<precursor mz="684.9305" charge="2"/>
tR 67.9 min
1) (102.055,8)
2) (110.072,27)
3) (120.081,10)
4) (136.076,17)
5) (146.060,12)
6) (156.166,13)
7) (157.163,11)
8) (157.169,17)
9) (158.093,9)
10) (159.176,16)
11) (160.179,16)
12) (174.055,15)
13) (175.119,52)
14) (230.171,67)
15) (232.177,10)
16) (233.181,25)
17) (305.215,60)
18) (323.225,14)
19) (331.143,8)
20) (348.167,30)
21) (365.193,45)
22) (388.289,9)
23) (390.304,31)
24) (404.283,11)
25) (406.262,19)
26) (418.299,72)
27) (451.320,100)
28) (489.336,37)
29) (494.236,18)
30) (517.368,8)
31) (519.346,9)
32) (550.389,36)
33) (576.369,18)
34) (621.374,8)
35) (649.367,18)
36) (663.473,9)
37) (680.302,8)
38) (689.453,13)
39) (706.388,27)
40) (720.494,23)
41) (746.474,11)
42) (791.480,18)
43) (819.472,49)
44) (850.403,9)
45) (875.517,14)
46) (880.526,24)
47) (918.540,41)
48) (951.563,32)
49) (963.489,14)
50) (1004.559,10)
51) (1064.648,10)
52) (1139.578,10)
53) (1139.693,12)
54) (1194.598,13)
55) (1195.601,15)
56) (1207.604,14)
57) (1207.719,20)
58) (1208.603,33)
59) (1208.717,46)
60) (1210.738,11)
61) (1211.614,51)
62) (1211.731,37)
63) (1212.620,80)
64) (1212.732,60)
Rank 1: (tmtpro)-LAC(cam)GLVK(tmtpro)
How sure: high
Mods: a TMTpro tag on the N-terminus, carbamidomethylation on C3 and a TMTpro tag on K7; Calculated mass: 1367.8456 Da; Intensity explained: 37%; Bonds covered: 6 of 6; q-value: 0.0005; Protein match: Calpain-5 (CAPN5, O15484); Organism: Homo sapiens
Explained peaks: {"451.32": "y1", "418.30": "b1", "305.22": "intact tag", "819.47": "b5", "918.54": "b6", "489.34": "b2", "550.39": "y2", "951.56": "y6", "390.30": "a1", "706.39": "b4", "880.53": "y5", "720.49": "y4", "791.48": "a5", "649.37": "b3", "663.47": "y3", "621.37": "a3", "331.14": "int C(cam)GL"}

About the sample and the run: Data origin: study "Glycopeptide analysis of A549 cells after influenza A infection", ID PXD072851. Sample conditions: organism: Homo sapiens; influenza A virus; strain: A549; material: cells; fraction: F14. enzyme=trypsin. Dissociation method: HCD.